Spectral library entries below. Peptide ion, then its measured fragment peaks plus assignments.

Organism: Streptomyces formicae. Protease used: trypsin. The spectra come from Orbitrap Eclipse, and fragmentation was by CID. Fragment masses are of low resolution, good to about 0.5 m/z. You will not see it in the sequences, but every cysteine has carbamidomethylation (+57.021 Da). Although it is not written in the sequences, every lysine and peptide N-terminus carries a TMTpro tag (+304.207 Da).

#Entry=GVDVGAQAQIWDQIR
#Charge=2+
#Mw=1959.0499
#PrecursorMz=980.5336
M/Z	I(rel)	label
416.2	21	y3
461.3	7	b2
576.3	67	b3
675.4	16	b4
717.3	16	y5
732.3	6	b5
803.4	11	b6
830.4	12	y6
833.3	14
859.3	31
927.9	7
931.5	28	b7
939.9	6
941.5	6	y7-NH3
944.2	6
945.1	8
945.5	19
945.8	25
947.9	5
948.4	6
954.1	18
958.5	14	y7
959.9	6
962.4	18
963.0	8
964.9	6
971.5	6	prec-H2O++
1002.5	12	b8
1029.6	17	y8
1130.6	18	b9
1157.5	17	y9
1228.6	14	y10
1243.6	28	b10
1244.6	7	b10 isotope
1245.1	6
1285.6	47	y11
1286.6	11	y11 isotope
1384.7	100	y12
1385.7	27	y12 isotope
1390.1	17
1390.6	17
1391.1	7
1391.7	5
1392.2	7
1392.7	11
1393.1	6
1429.8	10	b11
1499.7	25	y13
1500.7	8	y13 isotope
1544.8	39	b12
1545.8	9	b12 isotope
1598.8	6	y14
1655.8	7	b13-NH3
1730.8	10
1785.9	7	b14
1786.8	7	b14 isotope
1798.8	12
1799.8	29
1800.8	17
1801.9	12
1802.8	26
1803.8	22
1804.8	36
1805.8	25
Match probability: 99%

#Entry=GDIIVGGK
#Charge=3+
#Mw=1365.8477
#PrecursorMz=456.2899
M/Z	I(rel)	label
159.1	3
175.2	3
228.1	2
246.1	2
257.1	4
258.1	3
274.1	8
275.1	9
283.2	5
314.1	3
332.1	3
332.7	38	y4++
333.2	7
352.2	13	b4++
352.6	2
373.1	2
376.1	2
382.6	2
388.2	2
389.3	2	y5++
399.5	2
401.7	100	b5++
402.3	21
415.8	4
421.3	5
428.2	4
429.8	7
430.3	76	b6++
430.8	21
433.2	4
438.2	21
438.7	8
439.3	9
442.2	6
444.2	7
445.0	4
447.2	27
447.7	43
450.3	4
451.3	21	y1
452.2	5	y1 isotope
507.4	3
508.3	41	y2
509.3	5	y2 isotope
533.5	2
539.9	4
547.3	5
548.3	3
564.4	3
565.4	68	y3
566.3	9	y3 isotope
577.5	3
590.3	7	b3
591.3	3	b3 isotope
603.3	2
637.4	14
638.4	18
664.4	5	y4
703.5	42	b4
704.3	5	b4 isotope
704.6	5
724.4	2
725.4	4
802.5	3	b5
Match probability: 99%